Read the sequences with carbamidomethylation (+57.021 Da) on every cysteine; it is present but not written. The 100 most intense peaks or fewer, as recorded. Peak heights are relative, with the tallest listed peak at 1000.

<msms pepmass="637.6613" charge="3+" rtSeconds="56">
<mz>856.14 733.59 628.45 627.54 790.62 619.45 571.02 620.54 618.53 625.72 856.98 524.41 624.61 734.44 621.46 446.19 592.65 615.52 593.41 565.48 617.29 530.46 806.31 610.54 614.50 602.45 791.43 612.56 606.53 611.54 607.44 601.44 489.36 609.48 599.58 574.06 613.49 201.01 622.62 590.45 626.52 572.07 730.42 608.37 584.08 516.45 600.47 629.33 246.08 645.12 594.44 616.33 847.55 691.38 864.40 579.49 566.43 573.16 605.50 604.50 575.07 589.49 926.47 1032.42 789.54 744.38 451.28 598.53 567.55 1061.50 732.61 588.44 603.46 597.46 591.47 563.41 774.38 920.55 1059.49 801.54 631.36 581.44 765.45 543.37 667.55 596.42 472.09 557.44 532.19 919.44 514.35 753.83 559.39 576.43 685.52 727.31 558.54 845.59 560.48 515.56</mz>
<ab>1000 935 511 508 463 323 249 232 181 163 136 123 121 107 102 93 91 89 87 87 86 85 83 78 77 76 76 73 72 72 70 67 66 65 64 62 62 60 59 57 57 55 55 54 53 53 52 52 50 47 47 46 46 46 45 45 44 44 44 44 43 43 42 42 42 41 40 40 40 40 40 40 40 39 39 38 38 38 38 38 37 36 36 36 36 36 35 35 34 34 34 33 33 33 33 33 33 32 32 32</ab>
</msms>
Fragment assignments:
y7: 765.45
y10++ +PGQ: 524.41
y11++ +H: 592.65
y14++ +PAL: 733.59
y15++ +N: 790.62
y16++ +M: 856.14
y16+++: 571.02
b2 +AE: 201.01
b4 +MN: 446.19
b5 +P: 543.37
b7 +AL: 727.31
b8 +H: 864.40
b12++: 617.29
First choice: AEMNPALHPGQSAAIYLK (near certain)
Mods: none
Theoretical neutral mass: 1909.9720 Da
Explained intensity: 34%
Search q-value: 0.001
Measured neutral mass: 1909.962 Da
Stretches of unproven order: A1-E2, A6-L7, P9-Q11, A13-K18

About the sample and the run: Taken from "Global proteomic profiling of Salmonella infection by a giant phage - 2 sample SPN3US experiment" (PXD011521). Enzymatic digestion was performed using trypsin. The experiment used LTQ Orbitrap Velos as its mass spectrometer. Fragment m/z values are accurate only to about 0.5.